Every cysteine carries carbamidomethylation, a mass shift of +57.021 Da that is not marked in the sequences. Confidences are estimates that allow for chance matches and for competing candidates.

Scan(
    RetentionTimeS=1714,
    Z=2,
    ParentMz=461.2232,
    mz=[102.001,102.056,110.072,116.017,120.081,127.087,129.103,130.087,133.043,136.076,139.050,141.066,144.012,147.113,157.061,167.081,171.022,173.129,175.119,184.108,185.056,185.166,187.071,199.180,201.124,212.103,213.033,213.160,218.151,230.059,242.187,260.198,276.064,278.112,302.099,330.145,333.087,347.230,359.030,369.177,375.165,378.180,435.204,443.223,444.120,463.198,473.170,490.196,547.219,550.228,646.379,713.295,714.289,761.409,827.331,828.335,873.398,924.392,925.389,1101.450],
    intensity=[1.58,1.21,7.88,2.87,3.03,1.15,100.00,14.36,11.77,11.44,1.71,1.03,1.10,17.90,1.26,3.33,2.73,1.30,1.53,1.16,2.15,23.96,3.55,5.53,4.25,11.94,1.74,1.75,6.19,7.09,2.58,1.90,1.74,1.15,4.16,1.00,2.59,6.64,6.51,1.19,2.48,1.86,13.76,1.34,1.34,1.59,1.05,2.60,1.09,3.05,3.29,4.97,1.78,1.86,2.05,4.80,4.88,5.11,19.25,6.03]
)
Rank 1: CDGEISIK
Match confidence: high
Mods: only the fixed ones | Chemical formula: C37H64N10O15S | Theoretical neutral mass: 920.4273 Da | Precursor error: +4.9 ppm | Intensity explained: 45% | Bonds covered: 6 of 7 | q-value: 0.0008 | Neutral mass: 920.432 Da | Order taken from the database: E4-I5
Annotation: 147.113 is y1 +K, 260.198 is y2 +I, 347.230 is y3 +S, 646.379 is y6 +GEI, 761.409 is y7 +D, 276.064 is b2 +CD, 333.087 is b3 +G, 129.103 is y1-H2O, 130.087 is y1-NH3, 242.187 is y2-H2O, 444.120 is b4-H2O, 133.043 is a1, 102.056 is imm(E)
Likely also present: VIIKPNYDGCAK, charge 3, m/z 459.91; its peaks: 213.160 is b2, 218.151 is y2, 378.180 is y3, 435.204 is y4, 550.228 is y5, 713.295 is y6, 924.392 is y8

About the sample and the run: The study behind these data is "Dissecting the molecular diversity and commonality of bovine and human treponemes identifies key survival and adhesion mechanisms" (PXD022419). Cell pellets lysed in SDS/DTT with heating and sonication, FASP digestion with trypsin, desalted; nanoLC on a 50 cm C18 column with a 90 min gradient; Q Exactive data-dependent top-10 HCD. Sample details: material: cell pellet. The proteins were cleaved with trypsin. The instrument used was Q Exactive.